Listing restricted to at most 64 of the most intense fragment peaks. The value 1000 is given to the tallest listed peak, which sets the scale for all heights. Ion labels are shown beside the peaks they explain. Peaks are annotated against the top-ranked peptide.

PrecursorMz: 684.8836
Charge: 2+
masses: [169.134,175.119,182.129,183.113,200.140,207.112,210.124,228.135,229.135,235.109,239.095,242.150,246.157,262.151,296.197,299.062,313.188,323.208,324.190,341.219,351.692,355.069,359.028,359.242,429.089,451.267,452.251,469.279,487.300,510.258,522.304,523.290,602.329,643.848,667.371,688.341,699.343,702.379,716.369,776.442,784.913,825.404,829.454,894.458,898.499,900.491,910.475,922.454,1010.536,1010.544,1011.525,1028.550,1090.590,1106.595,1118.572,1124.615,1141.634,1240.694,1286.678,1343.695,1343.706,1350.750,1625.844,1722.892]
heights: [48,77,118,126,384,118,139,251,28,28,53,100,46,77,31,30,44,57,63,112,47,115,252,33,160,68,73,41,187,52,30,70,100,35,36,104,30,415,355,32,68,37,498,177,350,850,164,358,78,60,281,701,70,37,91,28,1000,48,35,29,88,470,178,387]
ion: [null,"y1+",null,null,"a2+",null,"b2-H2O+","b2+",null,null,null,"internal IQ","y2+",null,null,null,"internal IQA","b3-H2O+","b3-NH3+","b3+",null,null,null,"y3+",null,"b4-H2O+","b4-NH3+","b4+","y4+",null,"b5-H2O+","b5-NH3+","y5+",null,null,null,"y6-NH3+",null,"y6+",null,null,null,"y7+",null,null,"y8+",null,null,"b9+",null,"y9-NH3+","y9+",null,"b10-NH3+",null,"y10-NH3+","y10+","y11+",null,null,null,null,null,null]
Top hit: QVIQALNDQLAR (secure)
PTMs: none
Molecular formula: C58H101N19O19
Monoisotopic mass: 1367.7521 Da
Mass error: +0.4 ppm
Intensity explained: 56%
Residues the ladder does not order: none

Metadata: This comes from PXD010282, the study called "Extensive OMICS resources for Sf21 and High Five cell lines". Species listed for the study: Spodoptera frugiperda and Trichoplusia ni. The proteins underwent trypsin digestion. Note that fragments of known charge are reported as if singly charged.